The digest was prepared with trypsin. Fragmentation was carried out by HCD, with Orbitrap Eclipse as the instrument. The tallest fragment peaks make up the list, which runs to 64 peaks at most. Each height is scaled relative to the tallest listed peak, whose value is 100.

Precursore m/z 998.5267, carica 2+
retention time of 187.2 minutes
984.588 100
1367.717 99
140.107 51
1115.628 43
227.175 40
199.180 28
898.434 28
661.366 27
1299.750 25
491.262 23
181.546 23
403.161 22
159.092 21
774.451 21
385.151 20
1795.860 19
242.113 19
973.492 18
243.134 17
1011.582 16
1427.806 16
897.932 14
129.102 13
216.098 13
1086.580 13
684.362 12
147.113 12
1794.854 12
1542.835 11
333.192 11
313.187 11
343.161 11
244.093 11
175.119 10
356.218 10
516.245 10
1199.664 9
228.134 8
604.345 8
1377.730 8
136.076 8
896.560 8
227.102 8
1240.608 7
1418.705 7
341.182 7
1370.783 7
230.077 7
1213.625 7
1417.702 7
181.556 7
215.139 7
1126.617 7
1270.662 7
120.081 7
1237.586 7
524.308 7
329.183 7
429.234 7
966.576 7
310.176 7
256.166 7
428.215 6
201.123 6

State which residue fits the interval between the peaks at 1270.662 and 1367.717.
Gap of 97.055 observed, consistent with residue mass 97.053 for proline (P).

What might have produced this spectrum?
ESWLLPGSN(deam)DLLLEVGPR, 99%

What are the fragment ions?
159.09 imm(W)
175.12 y1
242.11 int(PGS)
356.22 int(LLE)
385.15 b3-H2O
403.16 b3
516.25 b4
684.36 y13++
896.56 y8
1011.58 y9
1126.62 y10
1270.66 y12
1367.72 y13

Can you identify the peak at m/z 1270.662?
The m/z 1270.662 peak is y12, meaning the last 12 residues (GSNDLLLEVGPR), charge 1+.

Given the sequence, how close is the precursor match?
By calculation the m/z is 998.5229, which means an error of +3.8 ppm.

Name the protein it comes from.
Phosphoribosylformylglycinamidine synthase (PFAS, O15067, Homo sapiens), residues 76 to 93.

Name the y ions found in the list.
y1, y8, y9, y10, y12 and y13.